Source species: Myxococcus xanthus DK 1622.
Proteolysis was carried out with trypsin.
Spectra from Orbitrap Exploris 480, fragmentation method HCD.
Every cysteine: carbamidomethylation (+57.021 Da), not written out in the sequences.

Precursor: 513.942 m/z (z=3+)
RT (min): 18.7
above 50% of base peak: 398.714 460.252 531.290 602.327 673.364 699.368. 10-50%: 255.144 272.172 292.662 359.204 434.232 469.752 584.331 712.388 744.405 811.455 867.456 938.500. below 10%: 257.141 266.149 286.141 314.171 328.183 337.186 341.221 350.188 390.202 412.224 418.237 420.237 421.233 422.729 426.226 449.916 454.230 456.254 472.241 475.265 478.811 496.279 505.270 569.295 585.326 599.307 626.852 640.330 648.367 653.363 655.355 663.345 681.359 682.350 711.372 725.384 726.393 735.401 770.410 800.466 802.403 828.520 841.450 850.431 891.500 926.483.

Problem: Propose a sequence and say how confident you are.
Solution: NLKDLDPAAAATSPR - 0.99

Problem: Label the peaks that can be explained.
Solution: y2-17 255.144 | y5-18^2+ 257.141 | y5^2+ 266.149 | y2 272.172 | int(TSP) 286.141 | y6-18^2+ 292.662 | y7-18^2+ 328.183 | y7^2+ 337.186 | b6^2+ 350.188 | y3 359.204 | b7-17^2+ 390.202 | b7^2+ 398.714 | y9-18^2+ 412.224 | y9^2+ 421.233 | b8^2+ 434.232 | b4-17 454.230 | y4 460.252 | b9^2+ 469.752 | int(KDLD) 472.241 | b10^2+ 505.270 | y5 531.290 | y6 602.327 | y7-18 655.355 | y7 673.364 | b6-18 681.359 | b6 699.368 | y8-18 726.393 | y8 744.405 | prec^2+ 770.410 | y9 841.450 | b8-17 850.431 | b8 867.456 | b9 938.500

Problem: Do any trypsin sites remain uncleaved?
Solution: 1, C-terminal to K3.